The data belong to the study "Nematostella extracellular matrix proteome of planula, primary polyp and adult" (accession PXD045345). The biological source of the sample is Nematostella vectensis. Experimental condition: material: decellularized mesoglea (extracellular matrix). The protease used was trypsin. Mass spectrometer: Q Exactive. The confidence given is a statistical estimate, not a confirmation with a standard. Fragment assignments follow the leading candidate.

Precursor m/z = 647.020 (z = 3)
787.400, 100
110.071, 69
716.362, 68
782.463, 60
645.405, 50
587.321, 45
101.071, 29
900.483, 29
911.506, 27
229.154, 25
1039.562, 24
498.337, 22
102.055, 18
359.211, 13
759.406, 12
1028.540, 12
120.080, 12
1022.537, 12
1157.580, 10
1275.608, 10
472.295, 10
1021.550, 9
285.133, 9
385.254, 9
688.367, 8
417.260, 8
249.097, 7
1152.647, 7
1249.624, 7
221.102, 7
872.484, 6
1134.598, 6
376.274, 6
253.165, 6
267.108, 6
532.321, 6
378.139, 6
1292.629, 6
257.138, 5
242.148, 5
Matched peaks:
- b5, 787.400
- Imm-H, 110.071
- b4, 716.362
- y6, 782.463
- y5, 645.405
- b3, 587.321
- Imm-Q, 101.071
- b6, 900.483
- y7, 911.506
- y2, 229.154
- y8, 1039.562
- y4, 498.337
- Imm-E, 102.055
- b1, 359.211
- a5, 759.406
- b7, 1028.540
- Imm-F, 120.080
- y8-NH3, 1022.537
- b8, 1157.580
- b2, 472.295
- y8-H2O, 1021.550
- internal-HF, 285.133
- y3, 385.254
- a4, 688.367
- internal-FLR, 417.260
- internal-EH-H2O, 249.097
- y9, 1152.647
- a6, 872.484
- internal-EH, 267.108
- internal-HF-CO, 257.138
- internal-LQ, 242.148
Top hit: (tmt)-EIDEALQEHFLRPL
Confidence: 99%
Other possibilities: none
Modified residues: a TMT 6/10/11-plex tag on the N-terminus | Theoretical neutral mass: 1938.0414 Da | Cleavages seen: 12 of 13 | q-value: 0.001 | Species: Nematostella vectensis | Neutral mass: 1938.038 Da